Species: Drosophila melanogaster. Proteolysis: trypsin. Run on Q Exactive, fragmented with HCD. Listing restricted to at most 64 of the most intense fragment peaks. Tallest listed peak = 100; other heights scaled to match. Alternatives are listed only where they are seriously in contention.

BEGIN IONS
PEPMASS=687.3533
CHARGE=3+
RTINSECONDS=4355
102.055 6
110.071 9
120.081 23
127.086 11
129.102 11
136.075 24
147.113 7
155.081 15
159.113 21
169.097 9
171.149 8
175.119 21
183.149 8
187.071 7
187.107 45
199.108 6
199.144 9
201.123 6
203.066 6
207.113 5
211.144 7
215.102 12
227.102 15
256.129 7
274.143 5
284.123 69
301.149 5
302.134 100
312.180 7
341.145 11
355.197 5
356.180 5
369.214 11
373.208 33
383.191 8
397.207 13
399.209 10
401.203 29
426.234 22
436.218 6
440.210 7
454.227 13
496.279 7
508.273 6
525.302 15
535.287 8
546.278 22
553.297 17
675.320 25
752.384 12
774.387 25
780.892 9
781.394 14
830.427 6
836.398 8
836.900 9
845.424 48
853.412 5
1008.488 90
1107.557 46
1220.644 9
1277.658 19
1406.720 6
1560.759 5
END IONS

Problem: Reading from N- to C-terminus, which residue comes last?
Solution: Arginine (R)

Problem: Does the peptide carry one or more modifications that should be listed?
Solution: No modifications to list.

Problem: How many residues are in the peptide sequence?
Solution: The peptide is 19 residues long.

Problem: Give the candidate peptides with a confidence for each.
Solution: VSDVVGPEGLVYAVEFSHR, probability 99%

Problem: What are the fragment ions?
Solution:
102.055 E immonium
110.071 H immonium
120.081 F immonium
127.086 internal GP-CO
136.075 Y immonium
155.081 internal GP
159.113 a2+
169.097 b2-H2O+
171.149 internal VV-CO
175.119 y1+
187.071 internal EG
187.107 b2+
199.108 internal PE-CO
199.144 internal VV
203.066 internal SD
215.102 internal DV
227.102 internal PE
284.123 b3-H2O+
302.134 b3+
312.180 y2+
341.145 internal GPEG
373.208 a4+
383.191 b4-H2O+
397.207 internal PEGL
399.209 y3+
401.203 b4+
496.279 internal PEGLV
546.278 y4+
675.320 y5+
752.384 y13++
774.387 y6+
780.892 y14++
781.394 y14++ M+1
830.427 y15++
845.424 y7+
1008.488 y8+
1107.557 y9+
1220.644 y10+
1277.658 y11+